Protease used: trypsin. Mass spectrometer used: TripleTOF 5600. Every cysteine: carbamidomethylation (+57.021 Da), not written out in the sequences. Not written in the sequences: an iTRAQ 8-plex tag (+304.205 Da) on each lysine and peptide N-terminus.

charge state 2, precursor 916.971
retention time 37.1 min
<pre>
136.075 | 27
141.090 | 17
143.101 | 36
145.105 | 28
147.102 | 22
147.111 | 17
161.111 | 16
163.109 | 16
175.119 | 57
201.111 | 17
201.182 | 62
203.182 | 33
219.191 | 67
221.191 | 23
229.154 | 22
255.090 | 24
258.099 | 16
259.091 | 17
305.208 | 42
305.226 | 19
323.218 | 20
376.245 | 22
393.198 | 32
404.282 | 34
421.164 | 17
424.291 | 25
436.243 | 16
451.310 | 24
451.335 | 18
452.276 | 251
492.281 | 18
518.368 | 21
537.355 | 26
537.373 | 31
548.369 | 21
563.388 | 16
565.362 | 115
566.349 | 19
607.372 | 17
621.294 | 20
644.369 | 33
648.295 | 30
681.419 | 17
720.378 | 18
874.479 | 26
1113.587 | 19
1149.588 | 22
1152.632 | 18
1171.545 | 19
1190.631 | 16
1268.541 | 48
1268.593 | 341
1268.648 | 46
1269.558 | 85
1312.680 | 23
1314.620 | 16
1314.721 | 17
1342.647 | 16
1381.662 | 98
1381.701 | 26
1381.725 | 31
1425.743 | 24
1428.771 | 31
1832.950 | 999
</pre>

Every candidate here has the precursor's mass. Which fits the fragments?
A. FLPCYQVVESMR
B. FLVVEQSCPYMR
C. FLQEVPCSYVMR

A (FLPCYQVVESMR).

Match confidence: near certain
Marked peaks:
ion	m/z
immonium Y	136.075
y1	175.119
y3	393.198
a1	424.291
b1	452.276
a2	537.373
b2	565.362
y5	621.294
y6	720.378
b6	1113.587
y9	1171.545
y10	1268.593
y11	1381.662
precursor	1832.950